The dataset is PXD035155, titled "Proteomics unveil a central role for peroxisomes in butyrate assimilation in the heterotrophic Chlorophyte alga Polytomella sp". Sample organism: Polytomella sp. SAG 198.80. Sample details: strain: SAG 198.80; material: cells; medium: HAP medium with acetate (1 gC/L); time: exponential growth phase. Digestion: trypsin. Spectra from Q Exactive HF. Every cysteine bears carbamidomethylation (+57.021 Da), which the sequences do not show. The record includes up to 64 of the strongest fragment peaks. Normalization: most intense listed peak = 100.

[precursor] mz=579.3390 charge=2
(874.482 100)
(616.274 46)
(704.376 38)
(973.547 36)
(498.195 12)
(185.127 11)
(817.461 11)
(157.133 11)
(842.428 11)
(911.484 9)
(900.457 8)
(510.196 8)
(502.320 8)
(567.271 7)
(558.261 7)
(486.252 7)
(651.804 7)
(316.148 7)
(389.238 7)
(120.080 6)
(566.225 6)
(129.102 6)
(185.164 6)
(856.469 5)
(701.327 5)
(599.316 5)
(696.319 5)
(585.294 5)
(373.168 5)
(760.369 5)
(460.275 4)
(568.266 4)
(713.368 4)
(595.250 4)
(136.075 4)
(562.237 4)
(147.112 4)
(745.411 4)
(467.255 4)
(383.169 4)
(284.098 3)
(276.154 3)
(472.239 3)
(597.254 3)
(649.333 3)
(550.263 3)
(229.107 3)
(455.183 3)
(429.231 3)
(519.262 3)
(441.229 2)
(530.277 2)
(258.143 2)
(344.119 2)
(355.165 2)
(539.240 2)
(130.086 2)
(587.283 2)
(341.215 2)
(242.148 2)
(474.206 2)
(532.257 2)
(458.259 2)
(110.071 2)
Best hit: ALVGISDLLEK - confident, 99%
Modified residues: none
Elemental formula: C52H92N12O17
Intensity explained: 51%
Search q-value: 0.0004
Observed mass: 1156.663 Da
Residues the ladder does not order: A1-L2, S6-D7
Annotated peaks:
147.11 → y1
276.15 → y2
389.24 → y3
502.32 → y4
704.38 → y6
817.46 → y7
874.48 → y8
973.55 → y9
185.13 → b2
341.22 → b4
129.10 → y1-18
130.09 → y1-17
258.14 → y2-18
856.47 → y8-18
429.23 → y8-17^2+
157.13 → a2
316.15 → internal-ISD
373.17 → internal-GISD